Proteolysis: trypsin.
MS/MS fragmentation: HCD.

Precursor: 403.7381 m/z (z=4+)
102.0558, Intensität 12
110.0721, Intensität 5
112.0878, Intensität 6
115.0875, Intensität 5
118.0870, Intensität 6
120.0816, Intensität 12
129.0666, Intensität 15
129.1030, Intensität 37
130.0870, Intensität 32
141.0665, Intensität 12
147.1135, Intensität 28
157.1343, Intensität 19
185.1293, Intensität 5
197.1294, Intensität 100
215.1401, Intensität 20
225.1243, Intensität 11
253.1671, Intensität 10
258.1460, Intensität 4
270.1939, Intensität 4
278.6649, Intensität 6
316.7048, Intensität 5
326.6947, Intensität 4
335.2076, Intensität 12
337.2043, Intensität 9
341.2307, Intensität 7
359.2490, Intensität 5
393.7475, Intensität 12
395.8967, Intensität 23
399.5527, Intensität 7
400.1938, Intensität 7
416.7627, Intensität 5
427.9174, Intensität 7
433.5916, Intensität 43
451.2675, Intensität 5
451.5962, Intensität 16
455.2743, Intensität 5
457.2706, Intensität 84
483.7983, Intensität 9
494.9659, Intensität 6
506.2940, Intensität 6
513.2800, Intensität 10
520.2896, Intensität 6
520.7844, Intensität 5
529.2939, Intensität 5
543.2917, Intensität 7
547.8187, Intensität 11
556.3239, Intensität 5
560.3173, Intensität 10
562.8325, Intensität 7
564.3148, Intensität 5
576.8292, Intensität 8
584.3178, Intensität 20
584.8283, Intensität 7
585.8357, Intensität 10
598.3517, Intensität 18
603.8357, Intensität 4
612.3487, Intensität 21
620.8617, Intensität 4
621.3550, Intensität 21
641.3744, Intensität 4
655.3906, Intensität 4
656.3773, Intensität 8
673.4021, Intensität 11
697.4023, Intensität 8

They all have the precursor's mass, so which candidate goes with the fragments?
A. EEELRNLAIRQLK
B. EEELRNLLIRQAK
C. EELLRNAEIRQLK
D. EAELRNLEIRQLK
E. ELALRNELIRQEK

The peptide is ELALRNELIRQEK (E).

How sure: 99%
Assigned peaks:
147.1135 y1
560.3173 y4
673.4021 y5
337.2043 y5²⁺
393.7475 y6²⁺
395.8967 y9³⁺
433.5916 y10³⁺
457.2706 y11³⁺
494.9659 y12³⁺
697.4023 b6
129.1030 y1-H2O
130.0870 y1-NH3
258.1460 y2-H2O
543.2917 y4-NH3
655.3906 y5-H2O
656.3773 y5-NH3
584.8283 y9-NH3²⁺
641.3744 y10-NH3²⁺
225.1243 b2-H2O
102.0558 a1
215.1401 a2
157.1343 int(LA-CO)
185.1293 int(LA)
270.1939 int(LR)
341.2307 int(ALR)
400.1938 int(RNE)
455.2743 int(ALRN)
513.2800 int(LRNE)
112.0878 imm R-NH3